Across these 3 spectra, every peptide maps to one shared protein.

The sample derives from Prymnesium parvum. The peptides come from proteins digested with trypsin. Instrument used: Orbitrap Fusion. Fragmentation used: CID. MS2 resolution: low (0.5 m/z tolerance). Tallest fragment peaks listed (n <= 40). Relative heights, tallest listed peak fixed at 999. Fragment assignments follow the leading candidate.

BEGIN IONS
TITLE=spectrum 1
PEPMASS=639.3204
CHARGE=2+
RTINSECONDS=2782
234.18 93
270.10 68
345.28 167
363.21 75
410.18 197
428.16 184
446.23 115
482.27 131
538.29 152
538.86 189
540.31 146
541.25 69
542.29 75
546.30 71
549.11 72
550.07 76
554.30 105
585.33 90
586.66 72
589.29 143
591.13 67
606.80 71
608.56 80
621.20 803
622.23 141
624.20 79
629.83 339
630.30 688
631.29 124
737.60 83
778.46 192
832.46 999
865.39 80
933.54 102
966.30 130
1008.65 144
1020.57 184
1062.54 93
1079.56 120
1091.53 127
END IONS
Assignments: y2 at 234.18; y3 at 363.21; y7 at 832.46; y8 at 933.54; y9 at 1020.57; y10 at 1091.53; y10^2 at 546.30; b4 at 345.28; b5 at 446.23; b5-H2O at 428.16; precursor-H2O^2 at 630.30
Candidate peptides: {"VSASTPC(cam)LVESK": 0.99}

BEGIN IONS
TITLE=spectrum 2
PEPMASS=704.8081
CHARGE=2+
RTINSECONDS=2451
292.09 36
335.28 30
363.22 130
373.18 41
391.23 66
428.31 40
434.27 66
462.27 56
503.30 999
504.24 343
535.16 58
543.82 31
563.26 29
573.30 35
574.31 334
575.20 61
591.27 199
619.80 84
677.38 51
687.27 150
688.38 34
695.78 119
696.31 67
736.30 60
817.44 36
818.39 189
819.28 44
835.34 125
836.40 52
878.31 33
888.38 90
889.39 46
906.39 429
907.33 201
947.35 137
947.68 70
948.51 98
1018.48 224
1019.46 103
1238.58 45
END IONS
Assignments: y2 at 335.28; y4 at 503.30; y5 at 574.31; y7 at 818.39; y8 at 947.35; y9 at 1018.48; y11 at 1238.58; y11^2 at 619.80; b4 at 391.23; b5 at 462.27; b6 at 591.27; b8 at 835.34; b9 at 906.39; b4-H2O at 373.18; b6-H2O at 573.30; b8-H2O at 817.44; b9-H2O at 888.38; a4 at 363.22; a5 at 434.27; a6 at 563.26; precursor-H2O^2 at 695.78; y4 13C at 504.24; y5 13C at 575.20; y7 13C at 819.28; b8 13C at 836.40; b9-H2O 13C at 889.39; b9 13C at 907.33; y9 13C at 1019.46
Candidate peptides: {"AVGYAEDEAPAC(cam)R": 0.99}

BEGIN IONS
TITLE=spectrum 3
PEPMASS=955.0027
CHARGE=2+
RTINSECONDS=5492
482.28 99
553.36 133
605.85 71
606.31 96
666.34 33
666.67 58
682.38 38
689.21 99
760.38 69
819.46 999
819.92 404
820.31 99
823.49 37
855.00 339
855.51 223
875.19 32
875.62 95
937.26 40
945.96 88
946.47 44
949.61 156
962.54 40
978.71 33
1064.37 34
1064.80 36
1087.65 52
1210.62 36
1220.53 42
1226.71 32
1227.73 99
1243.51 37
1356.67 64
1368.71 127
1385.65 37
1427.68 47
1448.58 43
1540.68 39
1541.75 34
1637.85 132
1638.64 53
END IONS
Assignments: y4 at 482.28; y5 at 553.36; y6 at 666.34; y9 at 949.61; y11 at 1227.73; y14 at 1540.68; y15^2 at 819.46; y16^2 at 855.00; b7 at 682.38; b12 at 1243.51; b13 at 1356.67; b14 at 1427.68; y11-NH3 at 1210.62; y15 or b16 at 1637.85; precursor-H2O^2 at 945.96; y14 13C at 1541.75
Candidate peptides: {"TVAPPESYDPSVLAPIPR": 0.99}

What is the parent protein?
NADPH-dependent 7-cyano-7-deazaguanine reductase N-terminal domain-containing protein (AB1Y20_001889, A0AB34J910).

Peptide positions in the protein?
TVAPPESYDPSVLAPIPR (16-33), VSASTPCLVESK (78-89), AVGYAEDEAPACR (264-276).

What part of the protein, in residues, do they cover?
Covered residues: 43/280 (15%).